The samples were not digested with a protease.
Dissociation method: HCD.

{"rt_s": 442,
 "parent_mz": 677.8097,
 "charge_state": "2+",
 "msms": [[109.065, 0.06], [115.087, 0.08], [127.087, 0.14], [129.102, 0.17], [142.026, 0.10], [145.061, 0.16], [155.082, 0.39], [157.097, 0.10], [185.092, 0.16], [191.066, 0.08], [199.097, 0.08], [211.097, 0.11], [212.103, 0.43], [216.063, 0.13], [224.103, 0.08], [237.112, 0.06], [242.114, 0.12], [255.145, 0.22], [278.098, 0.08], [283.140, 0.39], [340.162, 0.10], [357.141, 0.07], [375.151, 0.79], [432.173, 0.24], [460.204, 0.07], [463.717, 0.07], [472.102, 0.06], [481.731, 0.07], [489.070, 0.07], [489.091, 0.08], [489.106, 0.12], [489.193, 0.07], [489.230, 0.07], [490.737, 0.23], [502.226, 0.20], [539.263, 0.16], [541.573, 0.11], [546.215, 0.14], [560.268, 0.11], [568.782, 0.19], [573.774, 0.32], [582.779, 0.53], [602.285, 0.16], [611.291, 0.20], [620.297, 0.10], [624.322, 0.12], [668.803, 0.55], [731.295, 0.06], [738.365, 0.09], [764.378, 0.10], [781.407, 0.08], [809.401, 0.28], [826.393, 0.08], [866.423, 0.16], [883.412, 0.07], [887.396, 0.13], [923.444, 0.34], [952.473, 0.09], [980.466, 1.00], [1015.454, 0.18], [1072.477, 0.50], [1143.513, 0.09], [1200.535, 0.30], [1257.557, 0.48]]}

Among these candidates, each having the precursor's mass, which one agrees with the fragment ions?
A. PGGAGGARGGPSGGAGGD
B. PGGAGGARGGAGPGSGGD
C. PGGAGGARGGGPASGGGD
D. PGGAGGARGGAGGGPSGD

Option: D; peptide: PGGAGGARGGAGGGPSGD. Ion types: b and y; matched: 16 for A, 20 for B, 16 for C and 27 for D.

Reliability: 99%
Interpreted peaks: y2 at 191.066, y3 at 278.098, y4 at 375.151, y5 at 432.173, y6 at 489.193, y7 at 546.215, y10 at 731.295, y11 at 887.396, y13 at 1015.454, y14 at 1072.477, y15 at 1143.513, y16 at 1200.535, y17 at 1257.557, b2 at 155.082, b3 at 212.103, b4 at 283.140, b5 at 340.162, b8 at 624.322, b10 at 738.365, b11 at 809.401, b12 at 866.423, b13 at 923.444, b14 at 980.466, b14²⁺ at 490.737, b15²⁺ at 539.263, b16²⁺ at 582.779, b17²⁺ at 611.291, y4-H2O at 357.141, b14-H2O²⁺ at 481.731, b16-H2O²⁺ at 573.774, b17-H2O²⁺ at 602.285, a2 at 127.087, a4 at 255.145, a11 at 781.407, a14 at 952.473, p-H2O²⁺ at 668.803, int. SG at 145.061, int. PS-CO at 157.097, int. PS at 185.092, int. GPS-H2O at 224.103, int. GPS at 242.114